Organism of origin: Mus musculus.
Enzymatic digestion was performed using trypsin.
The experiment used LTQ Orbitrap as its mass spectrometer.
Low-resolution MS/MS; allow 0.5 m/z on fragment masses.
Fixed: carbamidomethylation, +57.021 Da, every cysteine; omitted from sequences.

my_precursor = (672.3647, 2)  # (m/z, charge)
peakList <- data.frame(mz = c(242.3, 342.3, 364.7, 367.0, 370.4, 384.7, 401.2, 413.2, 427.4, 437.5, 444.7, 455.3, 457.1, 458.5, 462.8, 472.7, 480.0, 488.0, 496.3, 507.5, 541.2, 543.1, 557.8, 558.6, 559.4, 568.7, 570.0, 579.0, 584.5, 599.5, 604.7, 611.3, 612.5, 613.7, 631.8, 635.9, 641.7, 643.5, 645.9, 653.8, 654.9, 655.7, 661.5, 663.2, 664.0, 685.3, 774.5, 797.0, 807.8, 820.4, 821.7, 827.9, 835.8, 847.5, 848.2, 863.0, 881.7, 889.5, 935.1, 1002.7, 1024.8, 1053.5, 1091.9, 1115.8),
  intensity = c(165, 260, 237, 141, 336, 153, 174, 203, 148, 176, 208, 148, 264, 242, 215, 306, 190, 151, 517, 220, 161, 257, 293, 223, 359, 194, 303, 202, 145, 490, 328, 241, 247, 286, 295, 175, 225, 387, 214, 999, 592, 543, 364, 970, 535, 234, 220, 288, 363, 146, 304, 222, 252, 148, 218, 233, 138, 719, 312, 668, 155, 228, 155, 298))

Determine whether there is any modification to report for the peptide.
Yes, it carries a heavy SILAC label on K11.

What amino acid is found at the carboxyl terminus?
The residue is lysine (K).

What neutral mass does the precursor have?
The value is 1342.715 Da, the product of (m/z − 1.00728) and 2.

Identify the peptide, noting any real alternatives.
LDILDMFTEIK[Label:13C(6)]
P(correct): 99%

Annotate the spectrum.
{"b3": 342.3, "a4": 427.4, "b4-H2O": 437.5, "b4": 455.3, "y4": 496.3, "y5": 643.5, "prec-H2O++": 663.2, "y6": 774.5, "y7": 889.5, "y8": 1002.7, "y9": 1115.8}

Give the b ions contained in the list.
b3 and b4.

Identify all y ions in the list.
y4, y5, y6, y7, y8 and y9.